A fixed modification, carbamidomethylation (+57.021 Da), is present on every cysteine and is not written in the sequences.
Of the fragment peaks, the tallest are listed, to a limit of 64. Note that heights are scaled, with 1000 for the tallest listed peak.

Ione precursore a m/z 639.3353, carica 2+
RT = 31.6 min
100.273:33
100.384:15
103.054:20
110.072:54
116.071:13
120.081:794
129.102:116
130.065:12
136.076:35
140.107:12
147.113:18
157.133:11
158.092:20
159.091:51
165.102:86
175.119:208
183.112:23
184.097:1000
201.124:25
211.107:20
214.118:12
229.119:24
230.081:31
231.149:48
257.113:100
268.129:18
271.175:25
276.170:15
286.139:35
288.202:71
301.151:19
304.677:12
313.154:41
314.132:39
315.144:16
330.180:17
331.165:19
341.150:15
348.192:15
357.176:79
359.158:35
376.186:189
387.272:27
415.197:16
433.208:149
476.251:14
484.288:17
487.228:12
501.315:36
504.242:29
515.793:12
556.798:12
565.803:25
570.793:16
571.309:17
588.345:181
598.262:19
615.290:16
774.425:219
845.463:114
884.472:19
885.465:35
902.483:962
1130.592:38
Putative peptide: FK[Succinyl]GAWSNVLR, probable, 90%
Mods: succinylation on K2
Chemical formula: C59H88N16O16
Theoretical neutral mass: 1276.6564 Da
Matched intensity: 64%
Observed mass: 1276.656 Da
Termini: one end was not made by the enzyme
Order not fixed by the main ion series: none
Fragment ions: 902.483 = y8; 120.081 = F immonium; 774.425 = y6; 175.119 = y1; 376.186 = b2; 588.345 = y5; 433.208 = b3; 845.463 = y7; 357.176 = internal K[Succinyl]GA; 288.202 = y2; 159.091 = W immonium; 1130.592 = y9; 501.315 = y4; 286.139 = internal K[Succinyl]G; 885.465 = y8-NH3; 359.158 = b2-NH3; 504.242 = b4; 387.272 = y3; 565.803 = y9^2; 271.175 = y2-NH3; 158.092 = y1-NH3; 884.472 = y8-H2O; 301.151 = internal SNV; 484.288 = y4-NH3; 415.197 = b3-H2O; 315.144 = internal GAW; 348.192 = a2; 476.251 = a4; 487.228 = internal WSNV; 214.118 = internal NV; 556.798 = y9-H2O^2

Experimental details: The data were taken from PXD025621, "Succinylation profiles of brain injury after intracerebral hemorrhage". The sample was prepared from Mus musculus. The study asks how lysine succinylation of brain proteins changes after intracerebral hemorrhage in mice. Hemorrhage was induced by collagenase injection into the left striatum, with saline-injected sham controls. Brain tissue was taken 3 days later for label-free quantitative succinylproteomics, with three biological replicates per group. Recorded for this sample: strain: C57BL/6; material: brain tissue; treatment: sham (saline injection); time: 3 days after surgery; extract: succinyllysine-enriched peptides. The digest was prepared with trypsin. Spectra were recorded on Q Exactive HF using HCD fragmentation.